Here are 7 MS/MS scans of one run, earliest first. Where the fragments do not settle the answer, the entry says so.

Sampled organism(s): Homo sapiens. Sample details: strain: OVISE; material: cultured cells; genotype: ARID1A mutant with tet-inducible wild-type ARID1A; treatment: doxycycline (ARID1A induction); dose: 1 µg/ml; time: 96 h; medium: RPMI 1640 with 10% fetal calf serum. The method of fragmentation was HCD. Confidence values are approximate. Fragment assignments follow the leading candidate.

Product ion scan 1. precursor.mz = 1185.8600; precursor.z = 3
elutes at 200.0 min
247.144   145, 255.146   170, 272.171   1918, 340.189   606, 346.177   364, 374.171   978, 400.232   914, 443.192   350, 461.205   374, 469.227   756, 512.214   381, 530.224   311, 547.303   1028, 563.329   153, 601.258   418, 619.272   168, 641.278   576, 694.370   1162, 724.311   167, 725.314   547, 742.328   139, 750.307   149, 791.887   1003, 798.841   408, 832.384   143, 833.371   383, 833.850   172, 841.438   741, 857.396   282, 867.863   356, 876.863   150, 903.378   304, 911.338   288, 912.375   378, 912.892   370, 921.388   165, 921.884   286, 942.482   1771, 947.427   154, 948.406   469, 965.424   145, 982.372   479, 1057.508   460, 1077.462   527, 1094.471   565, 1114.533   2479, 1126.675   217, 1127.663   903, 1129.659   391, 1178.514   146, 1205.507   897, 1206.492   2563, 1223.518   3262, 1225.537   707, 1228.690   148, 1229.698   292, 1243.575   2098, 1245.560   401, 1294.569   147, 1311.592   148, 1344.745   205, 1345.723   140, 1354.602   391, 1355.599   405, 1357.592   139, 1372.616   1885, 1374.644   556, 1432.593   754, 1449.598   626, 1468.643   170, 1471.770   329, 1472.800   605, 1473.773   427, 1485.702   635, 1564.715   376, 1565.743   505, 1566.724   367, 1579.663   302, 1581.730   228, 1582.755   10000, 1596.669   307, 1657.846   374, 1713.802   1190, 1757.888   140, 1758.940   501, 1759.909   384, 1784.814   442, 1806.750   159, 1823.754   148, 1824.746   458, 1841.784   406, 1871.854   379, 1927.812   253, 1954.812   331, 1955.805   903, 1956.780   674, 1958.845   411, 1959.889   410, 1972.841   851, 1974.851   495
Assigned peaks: 272.171 is y2, 400.232 is y3, 547.303 is y4, 694.370 is y5, 841.438 is y6, 942.482 is y7, 1057.508 is y8, 1114.533 is y9, 1243.575 is y10, 1372.616 is y11, 1485.702 is y12, 1582.755 is y13, 791.887 is y13^2, 1713.802 is y14, 857.396 is y14^2, 1784.814 is y15, 1871.854 is y16, 563.329 is b5, 965.424 is b9, 1094.471 is b10, 1223.518 is b11, 1449.598 is b13, 725.314 is b13^2, 1596.669 is b14, 798.841 is b14^2, 1841.784 is b17, 921.388 is b17^2, 1972.841 is b18, 1357.592 is b25^2, 255.146 is y2-NH3, 1354.602 is y11-H2O, 1355.599 is y11-NH3, 1564.715 is y13-H2O, 1565.743 is y13-NH3, 832.384 is b8-H2O, 833.371 is b8-NH3, 947.427 is b9-H2O, 948.406 is b9-NH3, 1077.462 is b10-NH3, 1205.507 is b11-H2O, 1206.492 is b11-NH3, 1432.593 is b13-NH3, 1579.663 is b14-NH3, 833.850 is b15-NH3^2, 876.863 is b16-H2O^2, 1823.754 is b17-H2O, 1824.746 is b17-NH3, 912.375 is b17-H2O^2, 912.892 is b17-NH3^2, 1954.812 is b18-H2O, 1955.805 is b18-NH3, 340.189 is int. PLE, 374.171 is int. PEF, 461.205 is int. PEFS, 469.227 is int. PLEE, 619.272 is int. PEFSSA, 641.278 is int. PLEEGD, 921.884 is b17^2+i
Peptide: QIAHLGDDDEEPEFSSAMPLEEGDTFFFQPR selected as M+1, probability 90%
From protein: Splicing factor 3B subunit 3 (SF3B3, Q15393); Species: Homo sapiens; Neutral mass: 3554.558 Da (M+1 peak); Stretches of unproven order: Q1-L5, G6-D9, P12-E13, P30-R31

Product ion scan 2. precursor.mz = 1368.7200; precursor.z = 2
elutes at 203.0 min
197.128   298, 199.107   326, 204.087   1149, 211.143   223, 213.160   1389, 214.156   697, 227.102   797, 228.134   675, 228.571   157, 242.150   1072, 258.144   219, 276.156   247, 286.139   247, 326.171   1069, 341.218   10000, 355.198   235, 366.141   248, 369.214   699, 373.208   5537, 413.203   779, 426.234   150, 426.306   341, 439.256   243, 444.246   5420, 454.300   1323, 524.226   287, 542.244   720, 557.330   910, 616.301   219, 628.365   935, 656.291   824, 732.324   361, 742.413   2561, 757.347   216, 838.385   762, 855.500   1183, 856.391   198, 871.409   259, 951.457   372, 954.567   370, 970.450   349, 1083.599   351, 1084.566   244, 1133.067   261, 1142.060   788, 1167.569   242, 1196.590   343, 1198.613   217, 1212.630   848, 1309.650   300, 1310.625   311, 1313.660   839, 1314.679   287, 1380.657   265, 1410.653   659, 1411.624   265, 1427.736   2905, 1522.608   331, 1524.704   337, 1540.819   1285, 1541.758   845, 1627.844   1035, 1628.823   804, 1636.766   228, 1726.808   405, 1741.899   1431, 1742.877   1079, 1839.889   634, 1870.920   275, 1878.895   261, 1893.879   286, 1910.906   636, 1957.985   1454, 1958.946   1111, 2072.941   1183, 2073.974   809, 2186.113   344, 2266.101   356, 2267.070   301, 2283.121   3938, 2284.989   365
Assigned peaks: 276.156 is y2, 373.208 is y3, 444.246 is y4, 557.330 is y5, 628.365 is y6, 742.413 is y7, 855.500 is y8, 954.567 is y9, 1083.599 is y10, 1212.630 is y11, 1427.736 is y13, 1540.819 is y14, 1627.844 is y15, 1741.899 is y16, 1870.920 is y17, 1957.985 is y18, 2186.113 is y20, 2283.121 is y21, 1142.060 is y21^2, 1198.613 is y22^2, 213.160 is b2, 341.218 is b3, 454.300 is b4, 258.144 is y2-H2O, 355.198 is y3-H2O, 426.234 is y4-H2O, 2266.101 is y21-NH3, 1133.067 is y21-H2O^2, 426.306 is a4, 199.107 is int. PE-CO, 211.143 is int. LP, 214.156 is int. QL-CO, 227.102 is int. PE, 228.134 is int. VQ, 242.150 is int. QL, 326.171 is int. PLD, 413.203 is int. PLDS, 439.256 is int. LPLD, 542.244 is int. PLDSE, 656.291 is int. PLDSEN
Peptide: LVQLPLDSENSINTEEVINAIAPEK, probability 99%
From protein: C-1-tetrahydrofolate synthase, cytoplasmic (MTHFD1, P11586); Species: Homo sapiens; Neutral mass: 2735.425 Da; Stretches of unproven order: L1-V2, L6-D7, N13-T14, E24-K25

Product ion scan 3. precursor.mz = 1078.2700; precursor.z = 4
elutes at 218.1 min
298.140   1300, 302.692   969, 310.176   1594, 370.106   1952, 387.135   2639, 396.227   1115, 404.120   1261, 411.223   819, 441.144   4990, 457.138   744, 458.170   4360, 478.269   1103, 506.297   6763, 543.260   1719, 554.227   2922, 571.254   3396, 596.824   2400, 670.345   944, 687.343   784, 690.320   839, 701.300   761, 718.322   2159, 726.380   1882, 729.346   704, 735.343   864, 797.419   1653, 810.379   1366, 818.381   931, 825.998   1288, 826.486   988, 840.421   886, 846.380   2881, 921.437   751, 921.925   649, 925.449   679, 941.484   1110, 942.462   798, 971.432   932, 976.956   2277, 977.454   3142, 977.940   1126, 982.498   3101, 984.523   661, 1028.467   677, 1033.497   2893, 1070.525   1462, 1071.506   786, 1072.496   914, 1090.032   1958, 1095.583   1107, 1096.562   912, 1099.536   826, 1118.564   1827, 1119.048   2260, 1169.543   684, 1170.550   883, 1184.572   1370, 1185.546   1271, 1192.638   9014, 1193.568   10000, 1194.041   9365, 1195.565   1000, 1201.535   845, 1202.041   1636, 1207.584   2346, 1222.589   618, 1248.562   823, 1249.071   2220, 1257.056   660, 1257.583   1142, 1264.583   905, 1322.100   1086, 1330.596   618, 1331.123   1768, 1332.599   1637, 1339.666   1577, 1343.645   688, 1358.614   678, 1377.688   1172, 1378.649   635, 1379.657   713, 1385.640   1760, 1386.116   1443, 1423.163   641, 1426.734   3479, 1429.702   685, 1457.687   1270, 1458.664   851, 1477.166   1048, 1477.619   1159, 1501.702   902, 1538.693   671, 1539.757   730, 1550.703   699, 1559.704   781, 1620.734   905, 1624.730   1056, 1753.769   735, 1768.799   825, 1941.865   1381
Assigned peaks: 310.176 is y2, 506.297 is y4, 726.380 is y6, 797.419 is y7, 982.498 is y9, 1095.583 is y10, 1192.638 is y11, 596.824 is y11^2, 670.345 is y12^2, 1426.734 is y13, 810.379 is b7, 1358.614 is b12, 1457.687 is b13, 729.346 is b13^2, 1620.734 is b14, 976.956 is b17^2, 1033.497 is b18^2, 1090.032 is b19^2, 1118.564 is b20^2, 1385.640 is b24^2, 1477.166 is b26-NH3^2, 1550.703 is b27-NH3^2, 396.227 is int. PLGQ, 404.120 is int. C[Carbamidomethyl]DQ, 977.454 is b17^2+i
Peptide: MEELGLHPADHQVYFGQLLGMC[Carbamidomethyl]DQISFPLGQAGYPVYK selected as M+1, probability 65% / MEELGLHPADHQVYFGQLLGMC[Carbamidomethyl]DQ[Deamidated]ISFPLGQAGYPVYK, probability 25%
Neutral mass: 4309.051 Da (M+1 peak)

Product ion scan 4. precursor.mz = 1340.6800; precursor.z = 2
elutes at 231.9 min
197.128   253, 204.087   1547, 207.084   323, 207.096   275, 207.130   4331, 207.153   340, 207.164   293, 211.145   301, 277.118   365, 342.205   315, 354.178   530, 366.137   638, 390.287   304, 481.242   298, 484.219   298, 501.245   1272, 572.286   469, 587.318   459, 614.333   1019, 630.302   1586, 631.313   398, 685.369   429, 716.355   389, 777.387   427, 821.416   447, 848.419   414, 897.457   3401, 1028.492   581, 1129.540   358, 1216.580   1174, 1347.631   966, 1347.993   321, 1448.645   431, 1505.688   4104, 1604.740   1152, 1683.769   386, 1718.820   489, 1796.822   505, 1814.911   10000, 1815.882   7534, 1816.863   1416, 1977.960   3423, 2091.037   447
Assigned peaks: 630.302 is y5, 897.457 is y8, 1028.492 is y9, 1129.540 is y10, 1216.580 is y11, 1347.631 is y12, 1448.645 is y13, 1505.688 is y14, 1604.740 is y15, 1814.911 is y17, 1977.960 is y18, 2091.037 is y19, 572.286 is b7-H2O, 685.369 is b8-H2O, 848.419 is b9-H2O, 211.145 is int. PL, 481.242 is int. GFLY
Peptide: ASVGAGFLYPLVGTMSTMPGLPTRPC[Carbamidomethyl], probability 90%
From protein: C-1-tetrahydrofolate synthase, cytoplasmic (MTHFD1, P11586); Species: Homo sapiens; Neutral mass: 2679.345 Da; Stretches of unproven order: A1-F7, P10-L11, P19-L21, P22-C26

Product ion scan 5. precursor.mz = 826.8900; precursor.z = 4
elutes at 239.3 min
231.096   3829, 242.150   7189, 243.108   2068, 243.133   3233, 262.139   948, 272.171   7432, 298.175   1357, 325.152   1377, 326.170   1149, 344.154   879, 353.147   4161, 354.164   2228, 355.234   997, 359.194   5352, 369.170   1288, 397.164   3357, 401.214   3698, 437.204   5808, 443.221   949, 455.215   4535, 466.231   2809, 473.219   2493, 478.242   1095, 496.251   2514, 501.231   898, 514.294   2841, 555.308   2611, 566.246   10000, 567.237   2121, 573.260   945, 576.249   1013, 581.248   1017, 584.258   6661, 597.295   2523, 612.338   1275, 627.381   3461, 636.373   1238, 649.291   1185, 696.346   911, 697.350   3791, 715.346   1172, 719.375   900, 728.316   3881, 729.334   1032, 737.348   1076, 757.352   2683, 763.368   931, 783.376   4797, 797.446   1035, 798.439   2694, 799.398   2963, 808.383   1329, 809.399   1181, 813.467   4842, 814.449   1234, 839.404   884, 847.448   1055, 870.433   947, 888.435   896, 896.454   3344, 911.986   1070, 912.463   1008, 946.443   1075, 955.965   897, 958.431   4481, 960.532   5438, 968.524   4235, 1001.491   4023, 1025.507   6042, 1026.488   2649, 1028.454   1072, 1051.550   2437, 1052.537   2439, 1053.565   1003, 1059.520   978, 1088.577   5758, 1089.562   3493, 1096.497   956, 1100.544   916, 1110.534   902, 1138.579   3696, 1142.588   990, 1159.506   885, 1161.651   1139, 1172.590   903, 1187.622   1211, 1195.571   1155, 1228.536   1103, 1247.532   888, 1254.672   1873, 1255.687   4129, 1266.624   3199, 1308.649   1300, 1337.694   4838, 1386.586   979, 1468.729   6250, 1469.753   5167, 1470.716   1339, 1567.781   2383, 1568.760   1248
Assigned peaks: 262.139 is y2, 359.194 is y3, 496.251 is y4, 597.295 is y5, 783.376 is y6, 896.454 is y7, 1025.507 is y8, 1138.579 is y9, 1266.624 is y10, 1337.694 is y11, 1468.729 is y12, 1567.781 is y13, 955.965 is y16^2, 397.164 is b4, 581.248 is b6, 728.316 is b7, 958.431 is b9, 1159.506 is b11, 478.242 is y4-H2O, 1228.536 is b12-H2O, 369.170 is a4, 344.154 is int. TNQ, 443.221 is int. TNQV, 473.219 is int. NQVM
Peptide: AMGHPSFVMSNSFTNQVMAQIELWTHPDK selected as M+1, probability 75% / AMGHPSFVMSN[Deamidated]SFTNQVMAQIELWTHPDK, probability 5%
From protein: Adenosylhomocysteinase (AHCY, P23526); Species: Homo sapiens; Neutral mass: 3303.531 Da (M+1 peak)

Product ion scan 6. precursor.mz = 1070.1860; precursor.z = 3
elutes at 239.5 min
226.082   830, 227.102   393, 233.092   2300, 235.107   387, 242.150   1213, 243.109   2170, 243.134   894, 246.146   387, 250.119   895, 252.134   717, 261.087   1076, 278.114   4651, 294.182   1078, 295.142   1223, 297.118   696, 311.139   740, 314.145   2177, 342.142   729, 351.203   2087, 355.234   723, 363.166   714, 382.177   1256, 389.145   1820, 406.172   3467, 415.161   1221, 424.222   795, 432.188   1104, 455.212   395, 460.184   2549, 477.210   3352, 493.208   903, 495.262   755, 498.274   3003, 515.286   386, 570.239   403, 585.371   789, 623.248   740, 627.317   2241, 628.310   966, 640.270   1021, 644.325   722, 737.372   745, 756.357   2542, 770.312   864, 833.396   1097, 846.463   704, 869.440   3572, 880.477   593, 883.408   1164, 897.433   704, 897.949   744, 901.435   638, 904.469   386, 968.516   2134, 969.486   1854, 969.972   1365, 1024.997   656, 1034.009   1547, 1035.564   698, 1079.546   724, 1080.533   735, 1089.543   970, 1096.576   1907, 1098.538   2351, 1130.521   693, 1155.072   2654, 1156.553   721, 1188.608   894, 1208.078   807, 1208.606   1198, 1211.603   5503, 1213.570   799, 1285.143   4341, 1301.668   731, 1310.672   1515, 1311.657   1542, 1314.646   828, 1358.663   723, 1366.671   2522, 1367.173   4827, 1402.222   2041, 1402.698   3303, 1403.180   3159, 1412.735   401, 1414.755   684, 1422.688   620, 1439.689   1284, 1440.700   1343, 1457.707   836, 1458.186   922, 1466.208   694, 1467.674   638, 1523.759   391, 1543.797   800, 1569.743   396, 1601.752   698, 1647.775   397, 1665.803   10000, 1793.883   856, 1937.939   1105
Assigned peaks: 294.182 is y2, 351.203 is y3, 498.274 is y4, 627.317 is y5, 756.357 is y6, 869.440 is y7, 968.516 is y8, 1096.576 is y9, 1211.603 is y10, 1310.672 is y11, 1439.689 is y12, 1665.803 is y14, 833.396 is y14^2, 1793.883 is y15, 1937.939 is y17, 969.486 is y17^2, 1034.009 is y18^2, 1098.538 is y19^2, 1155.072 is y20^2, 1285.143 is y22^2, 1366.671 is y23^2, 1466.208 is y25^2, 278.114 is b2, 406.172 is b3, 477.210 is b4, 640.270 is b5, 1458.186 is b25^2, 1079.546 is y9-NH3, 1422.688 is y12-NH3, 1647.775 is y14-H2O, 1024.997 is y18-H2O^2, 1457.707 is y25-NH3^2, 261.087 is b2-NH3, 389.145 is b3-NH3, 460.184 is b4-NH3, 623.248 is b5-NH3, 770.312 is b6-NH3, 883.408 is b7-NH3, 250.119 is a2, 227.102 is int. PE, 235.107 is int. AY, 243.109 is int. NQ, 243.134 is int. LE, 311.139 is int. YF, 314.145 is int. NQA, 363.166 is int. QAY, 382.177 is int. AYF, 424.222 is int. YFL, 455.212 is int. PEEV, 495.262 is int. AYFL, 570.239 is int. PEEVD, 1367.173 is y23^2+i, 1440.700 is y12+i
Peptide: YNQAYFLLEEGSKPEEVDQVLEEFGFK, probability 99%
From protein: Peroxisomal bifunctional enzyme (EHHADH, Q08426); Species: Homo sapiens; Neutral mass: 3207.536 Da; Stretches of unproven order: Y1-N2, F6-L7, G11-S12, P14-E15, F26-K27

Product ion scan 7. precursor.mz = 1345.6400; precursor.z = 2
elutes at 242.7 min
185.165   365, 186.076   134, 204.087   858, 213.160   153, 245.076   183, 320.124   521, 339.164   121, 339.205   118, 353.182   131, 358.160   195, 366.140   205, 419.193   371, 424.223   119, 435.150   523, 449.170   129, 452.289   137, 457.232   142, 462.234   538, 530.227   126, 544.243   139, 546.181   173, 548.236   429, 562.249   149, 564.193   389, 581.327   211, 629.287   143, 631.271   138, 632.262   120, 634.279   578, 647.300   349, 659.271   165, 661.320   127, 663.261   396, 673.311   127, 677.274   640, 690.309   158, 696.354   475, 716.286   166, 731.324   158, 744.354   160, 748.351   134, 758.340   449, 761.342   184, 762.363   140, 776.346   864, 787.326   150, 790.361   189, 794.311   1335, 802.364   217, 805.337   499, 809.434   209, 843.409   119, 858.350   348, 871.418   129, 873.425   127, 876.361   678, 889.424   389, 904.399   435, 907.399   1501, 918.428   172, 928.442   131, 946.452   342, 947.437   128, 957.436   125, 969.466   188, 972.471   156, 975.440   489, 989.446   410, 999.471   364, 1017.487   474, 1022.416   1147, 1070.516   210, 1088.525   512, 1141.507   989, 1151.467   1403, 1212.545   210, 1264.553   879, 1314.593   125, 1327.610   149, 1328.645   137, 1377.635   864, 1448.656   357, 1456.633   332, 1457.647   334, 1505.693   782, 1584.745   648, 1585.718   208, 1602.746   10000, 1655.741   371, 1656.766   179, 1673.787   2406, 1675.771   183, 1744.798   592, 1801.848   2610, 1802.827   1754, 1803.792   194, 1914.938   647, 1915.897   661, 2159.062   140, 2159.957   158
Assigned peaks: 462.234 is y3, 634.279 is y5, 794.311 is y6, 907.399 is y7, 1022.416 is y8, 1151.467 is y9, 1264.553 is y10, 1377.635 is y11, 1448.656 is y12, 1505.693 is y13, 1602.746 is y14, 1673.787 is y15, 1801.848 is y17, 1914.938 is y18, 213.160 is b2, 647.300 is b6, 776.346 is b7, 889.424 is b8, 946.452 is b9, 1017.487 is b10, 1088.525 is b11, 744.354 is y13-H2O^2, 1584.745 is y14-H2O, 1585.718 is y14-NH3, 1656.766 is y15-NH3, 629.287 is b6-H2O, 758.340 is b7-H2O, 871.418 is b8-H2O, 928.442 is b9-H2O, 999.471 is b10-H2O, 1070.516 is b11-H2O, 185.165 is a2, 748.351 is a7, 245.076 is int. DE, 320.124 is int. DGF, 339.205 is int. PGAL, 358.160 is int. DEL, 435.150 is int. DGFD, 452.289 is int. PGALI, 581.327 is int. PGALIE
Peptide: VIDGFDELGAAPGALIEDIC[Carbamidomethyl]GDWEK, probability 99%
From protein: NACHT, LRR and PYD domains-containing protein 2 (NLRP2, Q9NX02); Species: Homo sapiens; Neutral mass: 2689.265 Da; Stretches of unproven order: V1-I2, D3-D6, G21-D22, W23-K25